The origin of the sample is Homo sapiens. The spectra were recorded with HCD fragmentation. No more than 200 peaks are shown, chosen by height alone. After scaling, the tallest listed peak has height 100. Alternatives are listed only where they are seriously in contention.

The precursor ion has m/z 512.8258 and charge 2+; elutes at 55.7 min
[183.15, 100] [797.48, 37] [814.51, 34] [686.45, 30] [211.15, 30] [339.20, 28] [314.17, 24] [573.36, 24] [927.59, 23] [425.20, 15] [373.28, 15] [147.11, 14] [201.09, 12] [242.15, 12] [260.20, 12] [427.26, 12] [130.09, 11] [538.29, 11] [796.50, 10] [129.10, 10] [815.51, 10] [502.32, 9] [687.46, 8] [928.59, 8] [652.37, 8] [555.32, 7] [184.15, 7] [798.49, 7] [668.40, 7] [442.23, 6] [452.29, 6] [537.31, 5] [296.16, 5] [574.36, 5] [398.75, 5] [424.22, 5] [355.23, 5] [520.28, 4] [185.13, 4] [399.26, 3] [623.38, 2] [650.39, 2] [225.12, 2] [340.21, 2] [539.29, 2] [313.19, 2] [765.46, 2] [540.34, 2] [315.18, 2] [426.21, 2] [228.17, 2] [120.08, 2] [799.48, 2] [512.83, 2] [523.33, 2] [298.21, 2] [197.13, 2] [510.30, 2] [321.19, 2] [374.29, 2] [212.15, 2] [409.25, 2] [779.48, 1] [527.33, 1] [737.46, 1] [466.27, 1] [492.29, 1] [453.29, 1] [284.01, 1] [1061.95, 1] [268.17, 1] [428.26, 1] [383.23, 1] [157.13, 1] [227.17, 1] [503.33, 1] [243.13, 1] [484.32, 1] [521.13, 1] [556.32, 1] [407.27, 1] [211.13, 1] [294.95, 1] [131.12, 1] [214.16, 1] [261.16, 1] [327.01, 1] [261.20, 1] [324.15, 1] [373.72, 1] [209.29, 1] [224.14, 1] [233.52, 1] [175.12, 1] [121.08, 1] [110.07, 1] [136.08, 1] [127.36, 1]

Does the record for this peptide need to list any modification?
No modifications to list.

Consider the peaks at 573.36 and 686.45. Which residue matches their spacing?
The step is 113.09; leucine or isoleucine (L/I) has residue mass 113.08 and matches it.

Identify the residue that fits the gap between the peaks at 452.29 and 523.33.
It works out to 71.04, which fits alanine (A) (residue mass 71.04).

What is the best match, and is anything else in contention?
PLQLAELLK, probability 99%

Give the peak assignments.
| m/z | ion |
|---|---|
| 129.10 | y1-H2O |
| 130.09 | y1-NH3 |
| 147.11 | y1 |
| 157.13 | int. LA-CO |
| 183.15 | a2 |
| 184.15 | a2 M+1 |
| 185.13 | int. LA |
| 201.09 | int. AE |
| 211.15 | b2 |
| 212.15 | b2 M+1 |
| 214.16 | int. LQ-CO |
| 225.12 | int. EL-H2O |
| 227.17 | int. LL |
| 242.15 | int. LQ |
| 243.13 | int. EL |
| 260.20 | y2 |
| 261.20 | y2 M+1 |
| 296.16 | int. LAE-H2O |
| 313.19 | int. QLA |
| 314.17 | int. LAE |
| 315.18 | int. LAE M+1 |
| 321.19 | b3-H2O |
| 339.20 | b3 |
| 340.21 | b3 M+1 |
| 355.23 | int. LQL |
| 373.28 | y3 |
| 374.29 | y3 M+1 |
| 398.75 | y7-H2O^2 |
| 427.26 | int. LAEL |
| 428.26 | int. LAEL M+1 |
| 442.23 | int. QLAE |
| 452.29 | b4 |
| 453.29 | b4 M+1 |
| 502.32 | y4 |
| 503.33 | y4 M+1 |
| 523.33 | b5 |
| 573.36 | y5 |
| 574.36 | y5 M+1 |
| 652.37 | b6 |
| 686.45 | y6 |
| 737.46 | a7 |
| 765.46 | b7 |
| 796.50 | y7-H2O |
| 797.48 | y7-NH3 |
| 798.49 | y7-NH3 M+1 |
| 814.51 | y7 |
| 815.51 | y7 M+1 |
| 927.59 | y8 |
| 928.59 | y8 M+1 |

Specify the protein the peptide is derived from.
Spermatogenesis-associated protein 13 (SPATA13, Q96N96), residues 387 to 395 (other genes whose proteins hold it: 2).